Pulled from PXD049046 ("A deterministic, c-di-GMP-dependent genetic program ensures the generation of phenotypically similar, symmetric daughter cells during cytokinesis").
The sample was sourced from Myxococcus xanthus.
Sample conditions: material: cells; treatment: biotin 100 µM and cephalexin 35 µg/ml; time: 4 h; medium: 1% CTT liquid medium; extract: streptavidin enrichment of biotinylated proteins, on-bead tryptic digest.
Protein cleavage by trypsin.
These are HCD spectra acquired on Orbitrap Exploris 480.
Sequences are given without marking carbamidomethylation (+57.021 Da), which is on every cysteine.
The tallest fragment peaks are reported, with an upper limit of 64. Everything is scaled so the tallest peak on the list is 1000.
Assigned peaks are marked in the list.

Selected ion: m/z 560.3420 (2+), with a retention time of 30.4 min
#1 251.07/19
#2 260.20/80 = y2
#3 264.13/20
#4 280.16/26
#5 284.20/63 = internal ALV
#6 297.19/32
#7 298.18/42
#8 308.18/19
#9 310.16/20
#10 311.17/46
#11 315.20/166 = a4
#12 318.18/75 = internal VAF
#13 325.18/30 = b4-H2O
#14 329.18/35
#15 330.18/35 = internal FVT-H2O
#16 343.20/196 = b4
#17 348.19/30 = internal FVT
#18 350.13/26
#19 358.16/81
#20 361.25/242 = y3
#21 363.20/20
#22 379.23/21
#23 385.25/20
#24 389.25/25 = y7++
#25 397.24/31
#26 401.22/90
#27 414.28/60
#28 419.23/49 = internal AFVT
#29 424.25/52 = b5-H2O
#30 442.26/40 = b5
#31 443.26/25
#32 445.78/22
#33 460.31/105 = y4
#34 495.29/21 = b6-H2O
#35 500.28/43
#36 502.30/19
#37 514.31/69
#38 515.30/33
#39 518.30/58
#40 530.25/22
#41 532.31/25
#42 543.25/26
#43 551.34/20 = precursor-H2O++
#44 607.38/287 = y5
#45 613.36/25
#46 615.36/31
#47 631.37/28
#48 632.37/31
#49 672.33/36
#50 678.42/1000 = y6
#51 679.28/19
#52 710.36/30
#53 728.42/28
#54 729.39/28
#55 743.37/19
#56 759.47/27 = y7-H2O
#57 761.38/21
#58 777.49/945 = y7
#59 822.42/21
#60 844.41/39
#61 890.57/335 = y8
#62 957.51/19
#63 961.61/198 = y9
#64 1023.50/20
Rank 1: GTALVAFVTLK (99%)
Elemental formula: C53H90N12O14; Monoisotopic mass: 1118.6699 Da; Mass error: -0.4 ppm; Intensity explained: 75%; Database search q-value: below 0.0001; Source protein: Acetyl-coenzyme A synthetase (acs, A0A7Y4MQA1); Location: 569-579; Protein's organism: Myxococcus xanthus; Observed mass: 1118.669 Da; Residues whose order the peaks leave open: G1-T2, L10-K11